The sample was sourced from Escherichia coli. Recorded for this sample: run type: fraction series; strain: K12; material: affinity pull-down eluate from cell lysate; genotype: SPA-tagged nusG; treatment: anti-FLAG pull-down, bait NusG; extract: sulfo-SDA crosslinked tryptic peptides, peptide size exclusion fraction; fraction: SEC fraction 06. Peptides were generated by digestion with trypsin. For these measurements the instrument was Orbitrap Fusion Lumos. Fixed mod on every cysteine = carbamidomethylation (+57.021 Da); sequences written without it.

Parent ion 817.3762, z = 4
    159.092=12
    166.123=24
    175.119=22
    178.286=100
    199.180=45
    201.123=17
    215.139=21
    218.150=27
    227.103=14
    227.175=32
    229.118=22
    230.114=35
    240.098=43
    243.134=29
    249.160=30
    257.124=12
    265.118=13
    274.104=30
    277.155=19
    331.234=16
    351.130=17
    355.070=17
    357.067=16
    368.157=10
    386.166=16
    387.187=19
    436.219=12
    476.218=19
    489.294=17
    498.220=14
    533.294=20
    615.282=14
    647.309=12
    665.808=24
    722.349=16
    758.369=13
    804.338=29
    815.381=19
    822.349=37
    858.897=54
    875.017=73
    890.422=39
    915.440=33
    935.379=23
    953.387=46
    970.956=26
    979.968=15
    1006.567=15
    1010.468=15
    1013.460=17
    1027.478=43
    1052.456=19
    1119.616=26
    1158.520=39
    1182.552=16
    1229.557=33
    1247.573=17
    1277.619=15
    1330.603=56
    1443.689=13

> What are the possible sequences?
TQVM(ox)TMGGMVEQQLSDAITAMHNQDSDLAK
Match confidence: very likely
Not ruled out: TQVMTM(ox)GGMVEQQLSDAITAMHNQDSDLAK (long shot)

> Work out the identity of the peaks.
| m/z | ion |
|---|---|
| 218.150 | y2 |
| 331.234 | y3 |
| 166.123 | y3^2+ |
| 533.294 | y5 |
| 890.422 | y8 |
| 1027.478 | y9 |
| 1158.520 | y10 |
| 1229.557 | y11 |
| 615.282 | y11^2+ |
| 1330.603 | y12 |
| 665.808 | y12^2+ |
| 1443.689 | y13 |
| 722.349 | y13^2+ |
| 815.381 | y15^2+ |
| 858.897 | y16^2+ |
| 915.440 | y17^2+ |
| 230.114 | b2 |
| 476.218 | b4 |
| 822.349 | b8 |
| 953.387 | b9 |
| 1052.456 | b10 |
| 201.123 | y2-NH3 |
| 758.369 | y7-H2O |
| 970.956 | y18-NH3^2+ |
| 804.338 | b8-H2O |
| 935.379 | b9-H2O |
| 215.139 | int(IT) |
| 229.118 | int(VE) |
| 257.124 | int(QQ) |
| 274.104 | int(SDA) |
| 368.157 | int(EQQ-H2O) |
| 386.166 | int(EQQ) |
| 387.187 | int(LSDA) |

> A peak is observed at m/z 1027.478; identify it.
Ion: y9. m/z: 1027.478. Corresponds to the last 9 residues (HNQDSDLAK), charge 1+.

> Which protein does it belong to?
Phosphate-specific transport system accessory protein PhoU (phoU, P0A9K7), residues 23 to 52.